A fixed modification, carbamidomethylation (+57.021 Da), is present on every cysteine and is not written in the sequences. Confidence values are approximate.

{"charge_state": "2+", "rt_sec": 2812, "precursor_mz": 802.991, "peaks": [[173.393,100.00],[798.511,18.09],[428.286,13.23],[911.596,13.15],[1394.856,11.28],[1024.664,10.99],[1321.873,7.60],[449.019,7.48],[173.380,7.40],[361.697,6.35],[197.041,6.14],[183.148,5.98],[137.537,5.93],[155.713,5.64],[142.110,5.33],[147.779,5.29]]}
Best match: PINANALLGSILPALK
Probability: 90%
Other possibilities: -
Chemical formula: C74H129N19O20 | Bond coverage: 5 of 15 | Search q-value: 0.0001 | Protein: Putative transcriptional regulator YvhJ (yvhJ, A0A0D8FXJ1) | Stretches of unproven order: P1-I2, N3-A6, G9-L12, P13-K16
Identified fragments: 183.148 = a2 | 428.286 = y4 | 798.511 = y8 | 911.596 = y9 | 1024.664 = y10 | 1394.856 = y14

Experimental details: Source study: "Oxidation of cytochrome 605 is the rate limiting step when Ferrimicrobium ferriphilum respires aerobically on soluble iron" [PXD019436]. Organism of origin: Ferrimicrobium acidiphilum DSM 19497. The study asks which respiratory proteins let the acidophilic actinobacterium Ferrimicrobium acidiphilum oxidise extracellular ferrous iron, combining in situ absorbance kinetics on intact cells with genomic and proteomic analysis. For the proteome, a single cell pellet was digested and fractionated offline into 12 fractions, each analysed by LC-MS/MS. The sample: run type: fraction series; strain: DSM 19497; material: cells; fraction: basic reverse phase fraction 09. Proteolysis was carried out with trypsin. Setup: Orbitrap Fusion, HCD.